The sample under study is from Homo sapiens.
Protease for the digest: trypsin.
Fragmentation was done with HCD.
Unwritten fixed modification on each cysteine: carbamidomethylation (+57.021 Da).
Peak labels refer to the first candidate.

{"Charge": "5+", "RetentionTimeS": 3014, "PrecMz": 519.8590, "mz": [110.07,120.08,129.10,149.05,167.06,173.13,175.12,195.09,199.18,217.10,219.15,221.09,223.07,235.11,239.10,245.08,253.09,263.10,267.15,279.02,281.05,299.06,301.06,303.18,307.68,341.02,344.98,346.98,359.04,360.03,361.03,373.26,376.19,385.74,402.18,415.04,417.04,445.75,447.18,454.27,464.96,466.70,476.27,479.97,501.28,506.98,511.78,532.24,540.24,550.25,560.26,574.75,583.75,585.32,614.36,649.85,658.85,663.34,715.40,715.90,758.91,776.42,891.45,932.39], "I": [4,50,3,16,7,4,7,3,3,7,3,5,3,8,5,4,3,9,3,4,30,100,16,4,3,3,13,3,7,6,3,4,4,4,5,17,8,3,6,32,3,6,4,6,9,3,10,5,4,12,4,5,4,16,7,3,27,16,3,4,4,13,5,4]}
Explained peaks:
* 175.12 = y1 +R
* 501.28 = y5
* 385.74 = y7²⁺ +LR
* 454.27 = y8²⁺ +H
* 303.18 = y8³⁺
* 511.78 = y9²⁺ +D
* 585.32 = y10²⁺ +F
* 658.85 = y11²⁺ +F
* 715.40 = y12²⁺ +I
* 758.91 = y13²⁺ +S
* 195.09 = b2 +GH
* 447.18 = b4 +DH
* 560.26 = b5 +L
* 402.18 = b7²⁺ +QD
* 932.39 = b8 +E
* 466.70 = b8²⁺
* 540.24 = b9²⁺ +F
* 583.75 = b10²⁺ +S
* 445.75 = y8-NH3²⁺
* 649.85 = y11-H2O²⁺
* 574.75 = b10-H2O²⁺
* 110.07 = imm H
* 120.08 = imm F
* 715.90 = y12²⁺ iso1
Top candidate: GHDHLQDEFSIFFDHLRPAASR, 99%
Modified residues: none
Calculated mass: 2594.2415 Da
Error: +6.6 ppm
Explained intensity: 37%
Protein match: GON-4-like protein (GON4L, Q3T8J9)
Neutral mass: 2594.259 Da
Stretches of unproven order: G1-H2, D3-H4, Q6-D7, L16-R17, P18-S21